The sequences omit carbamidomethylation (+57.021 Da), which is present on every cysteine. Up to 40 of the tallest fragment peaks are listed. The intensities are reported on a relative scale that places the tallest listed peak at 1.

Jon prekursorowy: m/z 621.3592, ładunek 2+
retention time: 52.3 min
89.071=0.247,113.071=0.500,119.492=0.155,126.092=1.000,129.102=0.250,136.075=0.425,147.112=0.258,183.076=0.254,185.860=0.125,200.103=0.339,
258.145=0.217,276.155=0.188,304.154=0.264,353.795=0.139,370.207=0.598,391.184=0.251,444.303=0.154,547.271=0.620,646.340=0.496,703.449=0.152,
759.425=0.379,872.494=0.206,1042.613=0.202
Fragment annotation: K(ac)-NH3 immonium (126.092); y(5) (547.271); b(3) (370.207); y(6) (646.340); y(7) (759.425); b(2) (200.103); y(1) (147.112); b(2)-NH3 (183.076); y(3) (391.184); y(1)-H2O (129.102); y(2)-H2O (258.145); y(9) (1042.613); y(2) (276.155)
Possible identities:
  AQK(+42.01)LLVGVDEK 99%
Mods: acetylation on K3
Error: +0.9 ppm
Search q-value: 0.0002
Protein match: ATP-citrate synthase (Acly, Q91V92)
Protein positions: 149-159
Residues the ladder does not order: A1-Q2, G7-V8

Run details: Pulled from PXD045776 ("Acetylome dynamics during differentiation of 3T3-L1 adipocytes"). Source organism: Mus musculus. Recorded for this sample: strain: 3T3-L1; material: differentiating adipocyte cells; extract: acetyl-lysine peptide immunoaffinity enrichment. The digestion used trypsin. The data come from Q Exactive HF.